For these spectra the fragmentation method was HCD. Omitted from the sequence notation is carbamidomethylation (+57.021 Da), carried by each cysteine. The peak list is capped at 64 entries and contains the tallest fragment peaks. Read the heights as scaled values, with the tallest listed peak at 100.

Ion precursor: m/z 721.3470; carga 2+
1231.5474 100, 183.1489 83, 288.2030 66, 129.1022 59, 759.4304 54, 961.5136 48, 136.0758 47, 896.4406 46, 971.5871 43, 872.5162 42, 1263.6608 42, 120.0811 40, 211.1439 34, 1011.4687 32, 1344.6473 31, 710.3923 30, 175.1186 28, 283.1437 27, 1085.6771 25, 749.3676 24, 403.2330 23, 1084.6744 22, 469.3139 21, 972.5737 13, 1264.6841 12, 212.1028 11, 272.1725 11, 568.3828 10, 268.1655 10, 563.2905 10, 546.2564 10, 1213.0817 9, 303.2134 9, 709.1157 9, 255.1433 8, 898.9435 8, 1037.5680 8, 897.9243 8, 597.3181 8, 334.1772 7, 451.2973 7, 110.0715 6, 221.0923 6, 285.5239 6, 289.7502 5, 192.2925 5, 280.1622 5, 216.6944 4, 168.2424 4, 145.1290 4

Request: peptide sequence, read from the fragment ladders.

Neutral mass 1440.679 Da (precursor m/z 721.3470, 2+).

y ladder as read from the C-terminus, with water plus a proton (19.018) as the base:
y1 175.1186: +156.1008 = R
y2 272.1725: +97.0539 = P
y4 563.2905: +291.1180 = a gap consistent with Q + Y
y5 749.3676: +186.0771 = W
y6 896.4406: +147.0730 = F
y7 1011.4687: +115.0281 = D
y9 1231.5474: +220.0787 = a gap consistent with G + Y
y10 1344.6473: +113.0999 = L/I
Delta mass, final y ion to intact peptide (MH+): 97.04 = P

b ions in order from the N-terminus, measured from a proton (1.007):
b2 211.1439: +210.1366 = a gap consistent with L/I + P
b3 268.1655: +57.0216 = G
b5 546.2564: +278.0909 = a gap consistent with D + Y, or F + M, or M + M(+15.99)

Across the two ladders, b 268.1655 to the complement of y 1011.4687: 163.06 = Y

Together the steps give PLGYDFW{291.1180}PR, with each open stretch written as its mass. Read L as L or I.

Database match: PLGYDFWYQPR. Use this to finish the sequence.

- YQ: calculated 291.122, observed 291.1180
The peptide's calculated mass is 1440.683 Da.

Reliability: 0.99
Identified fragments: 175.1186 -> y1; 272.1725 -> y2; 563.2905 -> y4; 749.3676 -> y5; 896.4406 -> y6; 1011.4687 -> y7; 1231.5474 -> y9; 1344.6473 -> y10; 211.1439 -> b2; 268.1655 -> b3; 546.2564 -> b5; 255.1433 -> y2-17; 183.1489 -> a2; 221.0923 -> internal GY; 334.1772 -> internal LGY; 120.0811 -> imm(F); 136.0758 -> imm(Y)